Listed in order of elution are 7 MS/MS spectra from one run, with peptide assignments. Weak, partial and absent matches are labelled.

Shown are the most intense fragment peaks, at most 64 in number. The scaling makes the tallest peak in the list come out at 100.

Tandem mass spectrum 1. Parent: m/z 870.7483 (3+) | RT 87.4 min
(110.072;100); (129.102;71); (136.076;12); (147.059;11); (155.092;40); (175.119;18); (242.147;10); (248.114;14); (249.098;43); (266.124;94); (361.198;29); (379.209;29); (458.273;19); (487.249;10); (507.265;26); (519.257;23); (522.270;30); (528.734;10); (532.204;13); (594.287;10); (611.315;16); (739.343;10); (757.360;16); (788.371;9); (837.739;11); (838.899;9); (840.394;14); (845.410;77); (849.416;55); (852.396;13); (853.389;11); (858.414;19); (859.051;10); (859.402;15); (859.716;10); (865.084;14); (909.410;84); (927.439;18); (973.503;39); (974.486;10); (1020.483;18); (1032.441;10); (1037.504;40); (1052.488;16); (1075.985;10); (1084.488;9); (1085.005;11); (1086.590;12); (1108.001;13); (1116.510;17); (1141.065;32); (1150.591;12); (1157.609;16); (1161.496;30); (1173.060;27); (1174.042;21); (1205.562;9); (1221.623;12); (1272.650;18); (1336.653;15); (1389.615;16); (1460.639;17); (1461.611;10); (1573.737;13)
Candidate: HQIQSYTC[Propionamide]EIDALKGTNDSLM[Oxidation]R (leaning, 75%) or other (doubtful, 25%)
Assigned peaks:
(110.072;100) [immonium H]; (129.102;71) [none]; (136.076;12) [immonium Y]; (147.059;11) [none]; (155.092;40) [none]; (175.119;18) [y1]; (242.147;10) [none]; (248.114;14) [b2-H2O]; (249.098;43) [b2-NH3]; (266.124;94) [b2]; (361.198;29) [b3-H2O]; (379.209;29) [b3]; (458.273;19) [y4-CH4SO]; (487.249;10) [none]; (507.265;26) [b4]; (519.257;23) [y9²⁺]; (522.270;30) [y4]; (528.734;10) [none]; (532.204;13) [int. C[Propionamide]EID]; (594.287;10) [none]; (611.315;16) [y11²⁺]; (739.343;10) [b6-H2O]; (757.360;16) [b6]; (788.371;9) [none]; (837.739;11) [none]; (838.899;9) [none]; (840.394;14) [b7-H2O]; (845.410;77) [y8-CH4SO]; (849.416;55) [precursor-CH4SO³⁺]; (852.396;13) [y7]; (853.389;11) [none]; (858.414;19) [b7]; (859.051;10) [none]; (859.402;15) [none]; (859.716;10) [none]; (865.084;14) [precursor-NH3³⁺]; (909.410;84) [y8]; (927.439;18) [y16²⁺]; (973.503;39) [y9-CH4SO]; (974.486;10) [none]; (1020.483;18) [y9-NH3]; (1032.441;10) [none]; (1037.504;40) [y9]; (1052.488;16) [y18²⁺]; (1075.985;10) [none]; (1084.488;9) [none]; (1085.005;11) [none]; (1086.590;12) [y10-CH4SO]; (1108.001;13) [y19-NH3²⁺]; (1116.510;17) [y19²⁺]; (1141.065;32) [y20-CH4SO²⁺]; (1150.591;12) [y10]; (1157.609;16) [none]; (1161.496;30) [b9]; (1173.060;27) [y20²⁺]; (1174.042;21) [none]; (1205.562;9) [none]; (1221.623;12) [y11]; (1272.650;18) [y12-CH4SO]; (1336.653;15) [y12]; (1389.615;16) [b11]; (1460.639;17) [b12]; (1461.611;10) [none]; (1573.737;13) [b13]

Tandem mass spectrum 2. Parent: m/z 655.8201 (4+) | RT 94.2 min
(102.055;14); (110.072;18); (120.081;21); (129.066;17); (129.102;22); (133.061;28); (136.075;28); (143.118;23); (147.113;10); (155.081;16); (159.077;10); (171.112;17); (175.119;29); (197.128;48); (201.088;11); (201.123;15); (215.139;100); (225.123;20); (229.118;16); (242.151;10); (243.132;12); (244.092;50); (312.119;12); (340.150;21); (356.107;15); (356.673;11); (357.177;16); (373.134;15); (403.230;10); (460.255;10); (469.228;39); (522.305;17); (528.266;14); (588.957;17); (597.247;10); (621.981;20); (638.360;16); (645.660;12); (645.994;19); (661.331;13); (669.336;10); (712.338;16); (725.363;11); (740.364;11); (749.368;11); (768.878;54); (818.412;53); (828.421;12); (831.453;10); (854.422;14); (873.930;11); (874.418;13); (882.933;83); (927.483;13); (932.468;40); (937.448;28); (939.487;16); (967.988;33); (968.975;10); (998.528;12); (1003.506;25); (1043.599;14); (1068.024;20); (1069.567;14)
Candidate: EIDQEAAVEVSQLRDPQH[Carbamidomethyl]DLDR (tentative, 45%) or EIDQEAAVEVSQLRDPQHD[Carbamidomethyl]LDR (doubtful, 20%) or EIDQEAAVEVSQLRDPQHDLD[Carbamidomethyl]R (doubtful, 10%) or other (doubtful, 25%)
Too few site-determining ions to place the modification firmly.
Assigned peaks (first sequence):
(102.055;14) [a1]; (110.072;18) [immonium H]; (120.081;21) [none]; (129.066;17) [none]; (129.102;22) [none]; (133.061;28) [none]; (136.075;28) [none]; (143.118;23) [int. AV-CO]; (147.113;10) [none]; (155.081;16) [none]; (159.077;10) [none]; (171.112;17) [int. AV]; (175.119;29) [y1]; (197.128;48) [none]; (201.088;11) [int. EA]; (201.123;15) [int. ID-CO]; (215.139;100) [a2]; (225.123;20) [b2-H2O]; (229.118;16) [int. ID]; (242.151;10) [int. QL]; (243.132;12) [b2]; (244.092;50) [int. DQ]; (312.119;12) [none]; (340.150;21) [b3-H2O]; (356.107;15) [none]; (356.673;11) [y5²⁺]; (357.177;16) [int. IDQ]; (373.134;15) [int. DQE]; (403.230;10) [y3]; (460.255;10) [none]; (469.228;39) [y7²⁺]; (522.305;17) [none]; (528.266;14) [none]; (588.957;17) [y14³⁺]; (597.247;10) [b5-H2O]; (621.981;20) [y15³⁺]; (638.360;16) [none]; (645.660;12) [y16³⁺]; (645.994;19) [y16³⁺ 13C]; (661.331;13) [y10²⁺]; (669.336;10) [y17³⁺]; (712.338;16) [y5]; (725.363;11) [y11²⁺]; (740.364;11) [none]; (749.368;11) [none]; (768.878;54) [y12²⁺]; (818.412;53) [y13²⁺]; (828.421;12) [none]; (831.453;10) [none]; (854.422;14) [none]; (873.930;11) [y14-H2O²⁺]; (874.418;13) [y14-NH3²⁺]; (882.933;83) [y14²⁺]; (927.483;13) [none]; (932.468;40) [y15²⁺]; (937.448;28) [y7]; (939.487;16) [none]; (967.988;33) [y16²⁺]; (968.975;10) [none]; (998.528;12) [none]; (1003.506;25) [y17²⁺]; (1043.599;14) [none]; (1068.024;20) [y18²⁺]; (1069.567;14) [none]

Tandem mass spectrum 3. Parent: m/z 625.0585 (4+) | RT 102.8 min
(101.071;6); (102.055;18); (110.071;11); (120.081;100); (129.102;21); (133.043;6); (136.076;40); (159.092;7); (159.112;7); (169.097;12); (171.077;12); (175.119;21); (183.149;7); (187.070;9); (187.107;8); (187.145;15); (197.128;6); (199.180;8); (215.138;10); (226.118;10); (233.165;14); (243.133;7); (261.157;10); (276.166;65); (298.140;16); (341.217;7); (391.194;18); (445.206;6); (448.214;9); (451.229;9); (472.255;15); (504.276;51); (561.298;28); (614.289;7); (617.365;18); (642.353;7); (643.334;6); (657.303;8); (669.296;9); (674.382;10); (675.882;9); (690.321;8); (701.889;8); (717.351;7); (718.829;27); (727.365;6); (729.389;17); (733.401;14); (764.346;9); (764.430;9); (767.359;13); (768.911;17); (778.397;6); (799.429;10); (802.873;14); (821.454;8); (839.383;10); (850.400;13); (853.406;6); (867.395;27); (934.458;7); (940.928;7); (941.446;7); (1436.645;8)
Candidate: VSGQGLHEGH[Carbamidomethyl]TFEPAEFIIDTR (doubtful, 15%) or VSGQGLH[Carbamidomethyl]EGHTFEPAEFIIDTR (doubtful, 15%) or VSGQGLHEGHTFE[Carbamidomethyl]PAEFIIDTR (doubtful, 5%) or other (leaning, 65%)
Too few site-determining ions to place the modification firmly.
Assigned peaks (first sequence):
(101.071;6) [immonium Q]; (102.055;18) [immonium E]; (110.071;11) [immonium H]; (120.081;100) [immonium F]; (129.102;21) [none]; (133.043;6) [none]; (136.076;40) [none]; (159.092;7) [none]; (159.112;7) [a2]; (169.097;12) [b2-H2O]; (171.077;12) [none]; (175.119;21) [y1]; (183.149;7) [none]; (187.070;9) [int. EG]; (187.107;8) [b2]; (187.145;15) [none]; (197.128;6) [none]; (199.180;8) [none]; (215.138;10) [none]; (226.118;10) [b3-H2O]; (233.165;14) [int. FI-CO]; (243.133;7) [none]; (261.157;10) [int. FI]; (276.166;65) [y2]; (298.140;16) [int. EPA]; (341.217;7) [none]; (391.194;18) [y3]; (445.206;6) [int. FEPA]; (448.214;9) [none]; (451.229;9) [none]; (472.255;15) [none]; (504.276;51) [y4]; (561.298;28) [none]; (614.289;7) [none]; (617.365;18) [y5]; (642.353;7) [none]; (643.334;6) [none]; (657.303;8) [none]; (669.296;9) [none]; (674.382;10) [none]; (675.882;9) [none]; (690.321;8) [none]; (701.889;8) [none]; (717.351;7) [none]; (718.829;27) [b13²⁺]; (727.365;6) [none]; (729.389;17) [none]; (733.401;14) [none]; (764.346;9) [none]; (764.430;9) [y6]; (767.359;13) [b14²⁺]; (768.911;17) [none]; (778.397;6) [none]; (799.429;10) [none]; (802.873;14) [b15²⁺]; (821.454;8) [none]; (839.383;10) [none]; (850.400;13) [none]; (853.406;6) [none]; (867.395;27) [b16²⁺]; (934.458;7) [none]; (940.928;7) [b17²⁺]; (941.446;7) [none]; (1436.645;8) [b13]

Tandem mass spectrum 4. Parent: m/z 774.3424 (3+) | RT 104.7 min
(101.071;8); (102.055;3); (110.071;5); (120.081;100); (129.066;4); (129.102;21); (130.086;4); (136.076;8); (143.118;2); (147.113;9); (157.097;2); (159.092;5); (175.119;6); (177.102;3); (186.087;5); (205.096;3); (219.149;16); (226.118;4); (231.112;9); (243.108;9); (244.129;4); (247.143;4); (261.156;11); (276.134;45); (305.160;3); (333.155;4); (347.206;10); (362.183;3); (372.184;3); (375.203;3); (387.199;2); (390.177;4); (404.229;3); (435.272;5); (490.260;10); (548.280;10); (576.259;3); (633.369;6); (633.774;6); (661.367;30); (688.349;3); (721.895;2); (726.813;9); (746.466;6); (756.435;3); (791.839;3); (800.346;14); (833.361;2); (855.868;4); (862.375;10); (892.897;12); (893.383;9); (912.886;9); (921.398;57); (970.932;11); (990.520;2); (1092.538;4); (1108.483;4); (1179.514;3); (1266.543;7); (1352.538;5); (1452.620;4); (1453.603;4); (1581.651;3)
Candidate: AGFVGGQFWSAYM[Carbamidomethyl]PC[Carbamidomethyl]DTQNK (doubtful, 25%) or other (leaning, 75%)
Assigned peaks:
(101.071;8) [a2]; (102.055;3) [none]; (110.071;5) [none]; (120.081;100) [immonium F]; (129.066;4) [b2]; (129.102;21) [y1-H2O]; (130.086;4) [y1-NH3]; (136.076;8) [immonium Y]; (143.118;2) [none]; (147.113;9) [y1]; (157.097;2) [int. VG]; (159.092;5) [immonium W]; (175.119;6) [none]; (177.102;3) [int. GF-CO]; (186.087;5) [int. GQ]; (205.096;3) [int. GF]; (219.149;16) [int. FV-CO]; (226.118;4) [none]; (231.112;9) [none]; (243.108;9) [int. QN]; (244.129;4) [y2-NH3]; (247.143;4) [int. FV]; (261.156;11) [y2]; (276.134;45) [b3]; (305.160;3) [none]; (333.155;4) [int. GQF]; (347.206;10) [a4]; (362.183;3) [none]; (372.184;3) [y3-NH3]; (375.203;3) [b4]; (387.199;2) [none]; (390.177;4) [int. GGQF]; (404.229;3) [none]; (435.272;5) [none]; (490.260;10) [y4]; (548.280;10) [none]; (576.259;3) [none]; (633.369;6) [none]; (633.774;6) [none]; (661.367;30) [none]; (688.349;3) [none]; (721.895;2) [none]; (726.813;9) [none]; (746.466;6) [none]; (756.435;3) [none]; (791.839;3) [none]; (800.346;14) [none]; (833.361;2) [none]; (855.868;4) [none]; (862.375;10) [y7]; (892.897;12) [none]; (893.383;9) [none]; (912.886;9) [none]; (921.398;57) [none]; (970.932;11) [none]; (990.520;2) [none]; (1092.538;4) [none]; (1108.483;4) [none]; (1179.514;3) [none]; (1266.543;7) [none]; (1352.538;5) [none]; (1452.620;4) [none]; (1453.603;4) [none]; (1581.651;3) [none]

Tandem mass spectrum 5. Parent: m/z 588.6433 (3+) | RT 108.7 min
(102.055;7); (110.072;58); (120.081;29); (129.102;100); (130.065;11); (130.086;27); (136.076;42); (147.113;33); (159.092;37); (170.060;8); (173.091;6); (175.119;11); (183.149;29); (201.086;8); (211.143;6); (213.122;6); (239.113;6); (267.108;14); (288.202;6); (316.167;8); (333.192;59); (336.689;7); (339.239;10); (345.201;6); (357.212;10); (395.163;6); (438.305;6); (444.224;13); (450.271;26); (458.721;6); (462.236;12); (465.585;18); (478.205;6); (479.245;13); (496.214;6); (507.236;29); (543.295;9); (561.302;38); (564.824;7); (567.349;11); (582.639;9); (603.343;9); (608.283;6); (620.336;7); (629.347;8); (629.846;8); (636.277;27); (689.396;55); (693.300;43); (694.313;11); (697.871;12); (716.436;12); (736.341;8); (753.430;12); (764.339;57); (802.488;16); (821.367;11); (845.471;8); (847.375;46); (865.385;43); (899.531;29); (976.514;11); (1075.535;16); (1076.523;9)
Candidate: C[Pyro-carbamidomethyl]LIHEGATPIKVEWK (leaning, 70%) or other (doubtful, 30%)
Assigned peaks:
(102.055;7) [immonium E]; (110.072;58) [immonium H]; (120.081;29) [none]; (129.102;100) [y1-H2O]; (130.065;11) [none]; (130.086;27) [y1-NH3]; (136.076;42) [none]; (147.113;33) [y1]; (159.092;37) [immonium W]; (170.060;8) [none]; (173.091;6) [int. AT]; (175.119;11) [none]; (183.149;29) [int. PI-CO]; (201.086;8) [none]; (211.143;6) [int. PI]; (213.122;6) [none]; (239.113;6) [int. HE-CO]; (267.108;14) [int. HE]; (288.202;6) [none]; (316.167;8) [y2-NH3]; (333.192;59) [y2]; (336.689;7) [y5-NH3²⁺]; (339.239;10) [int. PIK]; (345.201;6) [y5²⁺]; (357.212;10) [int. KVE]; (395.163;6) [int. HEGA]; (438.305;6) [int. PIKV]; (444.224;13) [y3-H2O]; (450.271;26) [y7²⁺]; (458.721;6) [none]; (462.236;12) [y3]; (465.585;18) [y12³⁺]; (478.205;6) [none]; (479.245;13) [a4]; (496.214;6) [none]; (507.236;29) [b4]; (543.295;9) [y4-H2O]; (561.302;38) [y4]; (564.824;7) [y10²⁺]; (567.349;11) [int. PIKVE]; (582.639;9) [precursor-H2O³⁺]; (603.343;9) [none]; (608.283;6) [a5]; (620.336;7) [y11-H2O²⁺]; (629.347;8) [y11²⁺]; (629.846;8) [y11²⁺ 13C]; (636.277;27) [b5]; (689.396;55) [y5]; (693.300;43) [b6]; (694.313;11) [none]; (697.871;12) [y12²⁺]; (716.436;12) [none]; (736.341;8) [a7]; (753.430;12) [int. PIKVEW]; (764.339;57) [b7]; (802.488;16) [y6]; (821.367;11) [none]; (845.471;8) [none]; (847.375;46) [b8-H2O]; (865.385;43) [b8]; (899.531;29) [y7]; (976.514;11) [none]; (1075.535;16) [b10]; (1076.523;9) [none]

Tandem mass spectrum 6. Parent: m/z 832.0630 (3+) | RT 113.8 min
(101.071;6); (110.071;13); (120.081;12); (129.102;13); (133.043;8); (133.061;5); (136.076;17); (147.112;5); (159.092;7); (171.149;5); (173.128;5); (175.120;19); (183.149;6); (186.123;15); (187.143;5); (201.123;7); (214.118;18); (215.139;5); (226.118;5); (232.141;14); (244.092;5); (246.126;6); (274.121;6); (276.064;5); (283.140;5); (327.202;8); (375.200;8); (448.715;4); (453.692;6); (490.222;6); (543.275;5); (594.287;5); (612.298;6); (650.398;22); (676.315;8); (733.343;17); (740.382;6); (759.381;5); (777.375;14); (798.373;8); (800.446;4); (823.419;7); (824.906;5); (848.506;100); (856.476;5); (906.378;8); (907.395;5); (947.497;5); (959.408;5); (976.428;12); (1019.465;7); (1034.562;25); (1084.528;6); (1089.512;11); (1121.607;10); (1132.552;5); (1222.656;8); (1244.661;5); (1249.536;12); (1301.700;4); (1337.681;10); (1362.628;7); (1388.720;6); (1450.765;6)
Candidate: AYM[Oxidation]QNPNAIILC[Carbamidomethyl]IQDGSVDAER (tentative, 50%) or AYMQNP[Oxidation]NAIILC[Carbamidomethyl]IQDGSVDAER (doubtful, 20%) or other (doubtful, 30%)
Too few site-determining ions to place the modification firmly.
Assigned peaks (first sequence):
(101.071;6) [immonium Q]; (110.071;13) [none]; (120.081;12) [none]; (129.102;13) [none]; (133.043;8) [immonium C(cam)]; (133.061;5) [none]; (136.076;17) [immonium Y]; (147.112;5) [none]; (159.092;7) [none]; (171.149;5) [none]; (173.128;5) [none]; (175.120;19) [y1]; (183.149;6) [none]; (186.123;15) [none]; (187.143;5) [none]; (201.123;7) [none]; (214.118;18) [none]; (215.139;5) [none]; (226.118;5) [none]; (232.141;14) [none]; (244.092;5) [none]; (246.126;6) [none]; (274.121;6) [none]; (276.064;5) [none]; (283.140;5) [int. PNA]; (327.202;8) [none]; (375.200;8) [y3]; (448.715;4) [none]; (453.692;6) [none]; (490.222;6) [y4]; (543.275;5) [none]; (594.287;5) [none]; (612.298;6) [none]; (650.398;22) [none]; (676.315;8) [y6]; (733.343;17) [y7]; (740.382;6) [none]; (759.381;5) [none]; (777.375;14) [none]; (798.373;8) [none]; (800.446;4) [none]; (823.419;7) [none]; (824.906;5) [none]; (848.506;100) [none]; (856.476;5) [none]; (906.378;8) [b8]; (907.395;5) [none]; (947.497;5) [none]; (959.408;5) [y9-NH3]; (976.428;12) [y9]; (1019.465;7) [b9]; (1034.562;25) [none]; (1084.528;6) [none]; (1089.512;11) [y10]; (1121.607;10) [none]; (1132.552;5) [b10]; (1222.656;8) [none]; (1244.661;5) [none]; (1249.536;12) [y11]; (1301.700;4) [none]; (1337.681;10) [none]; (1362.628;7) [y12]; (1388.720;6) [none]; (1450.765;6) [none]

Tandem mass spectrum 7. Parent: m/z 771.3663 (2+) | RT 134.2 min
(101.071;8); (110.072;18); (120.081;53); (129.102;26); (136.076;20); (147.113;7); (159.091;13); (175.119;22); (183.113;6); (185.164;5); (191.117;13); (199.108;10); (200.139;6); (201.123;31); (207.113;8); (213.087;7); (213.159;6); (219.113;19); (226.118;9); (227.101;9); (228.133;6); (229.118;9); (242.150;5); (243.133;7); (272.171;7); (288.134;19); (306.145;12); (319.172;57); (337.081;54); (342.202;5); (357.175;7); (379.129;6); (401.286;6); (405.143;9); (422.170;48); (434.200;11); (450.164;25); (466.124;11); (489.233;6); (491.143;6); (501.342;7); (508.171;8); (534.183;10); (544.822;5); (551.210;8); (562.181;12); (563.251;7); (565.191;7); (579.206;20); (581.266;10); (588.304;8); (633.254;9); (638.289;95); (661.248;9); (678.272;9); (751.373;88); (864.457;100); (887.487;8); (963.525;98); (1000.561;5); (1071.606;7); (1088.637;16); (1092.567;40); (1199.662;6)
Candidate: AC[Trioxidation]NLEVILGFDGSR (fairly confident, 85%) or other (doubtful, 15%)
Molecular formula: C64H104N18O24S
Mass error: -0.7 ppm
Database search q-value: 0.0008
Stretches of unproven order: A1-N3, G12-S13
Assigned peaks:
(101.071;8) [none]; (110.072;18) [none]; (120.081;53) [immonium F]; (129.102;26) [none]; (136.076;20) [none]; (147.113;7) [none]; (159.091;13) [none]; (175.119;22) [y1]; (183.113;6) [none]; (185.164;5) [int. VI-CO]; (191.117;13) [none]; (199.108;10) [none]; (200.139;6) [int. NL-CO]; (201.123;31) [int. EV-CO]; (207.113;8) [none]; (213.087;7) [none]; (213.159;6) [int. VI]; (219.113;19) [none]; (226.118;9) [none]; (227.101;9) [none]; (228.133;6) [int. NL]; (229.118;9) [int. EV]; (242.150;5) [none]; (243.133;7) [int. LE]; (272.171;7) [none]; (288.134;19) [none]; (306.145;12) [none]; (319.172;57) [y3]; (337.081;54) [b3]; (342.202;5) [int. LEV]; (357.175;7) [int. NLE]; (379.129;6) [int. C[Trioxidation]NL]; (401.286;6) [none]; (405.143;9) [none]; (422.170;48) [a4]; (434.200;11) [y4]; (450.164;25) [b4]; (466.124;11) [none]; (489.233;6) [none]; (491.143;6) [none]; (501.342;7) [none]; (508.171;8) [int. C[Trioxidation]NLE]; (534.183;10) [none]; (544.822;5) [none]; (551.210;8) [a5]; (562.181;12) [b5-NH3]; (563.251;7) [y5-H2O]; (565.191;7) [none]; (579.206;20) [b5]; (581.266;10) [y5]; (588.304;8) [none]; (633.254;9) [none]; (638.289;95) [y6]; (661.248;9) [b6-NH3]; (678.272;9) [b6]; (751.373;88) [y7]; (864.457;100) [y8]; (887.487;8) [none]; (963.525;98) [y9]; (1000.561;5) [none]; (1071.606;7) [none]; (1088.637;16) [none]; (1092.567;40) [y10]; (1199.662;6) [none]

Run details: Biological source: Mus musculus. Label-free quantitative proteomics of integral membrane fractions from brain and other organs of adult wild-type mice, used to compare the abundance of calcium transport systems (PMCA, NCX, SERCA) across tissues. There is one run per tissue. Digestion protease: trypsin.